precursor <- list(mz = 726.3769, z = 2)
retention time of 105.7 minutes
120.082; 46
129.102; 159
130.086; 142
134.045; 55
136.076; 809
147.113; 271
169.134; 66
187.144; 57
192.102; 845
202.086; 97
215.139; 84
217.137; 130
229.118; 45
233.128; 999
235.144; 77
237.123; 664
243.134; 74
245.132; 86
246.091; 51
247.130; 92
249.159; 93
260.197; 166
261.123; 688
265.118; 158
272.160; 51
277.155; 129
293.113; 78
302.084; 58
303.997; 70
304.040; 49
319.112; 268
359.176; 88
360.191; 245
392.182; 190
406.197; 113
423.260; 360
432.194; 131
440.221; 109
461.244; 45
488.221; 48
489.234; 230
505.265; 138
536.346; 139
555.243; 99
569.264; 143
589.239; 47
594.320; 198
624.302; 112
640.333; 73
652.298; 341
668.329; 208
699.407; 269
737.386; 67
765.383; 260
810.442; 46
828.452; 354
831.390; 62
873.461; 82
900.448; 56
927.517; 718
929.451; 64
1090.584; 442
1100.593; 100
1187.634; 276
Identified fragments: PY-CO internal at 233.13, Y immonium at 136.08, y7 at 927.52, PY internal at 261.12, a2 at 237.12, y8 at 1090.58, y3 at 423.26, y6 at 828.45, PYVEY internal at 652.30, y9 at 1187.63, y1 at 147.11, y5 at 699.41, PYVEYI internal at 765.38, PYV internal at 360.19, PYVE internal at 489.23, y9++ at 594.32, YVE internal at 392.18, y2 at 260.20, y1-H2O at 129.10, b2 at 265.12, EYIY internal at 569.26, y1-NH3 at 130.09, y4 at 536.35, VEYI internal at 505.27, YI internal at 277.16, EYI internal at 406.20, b5 at 624.30, YIY internal at 440.22, YVEY internal at 555.24, YI-CO internal at 249.16, EY internal at 293.11, y6-H2O at 810.44, VE internal at 229.12
Matches:
1. YTPYVEYIYIK	0.99
Mods: none | Formula: C73H102N12O19 | Calculated mass: 1450.7384 Da | Cleavages seen: 9 of 10 | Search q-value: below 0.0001 | Neutral mass: 1450.739 Da | Order taken from the database: Y1-T2

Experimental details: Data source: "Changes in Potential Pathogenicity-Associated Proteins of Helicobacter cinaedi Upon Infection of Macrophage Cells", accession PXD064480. Sample organism: Helicobacter cinaedi CCUG 18818 = ATCC BAA-847. Sample conditions: strain: ATCC BAA-847. The proteins underwent trypsin digestion. Which instrument? Q Exactive HF.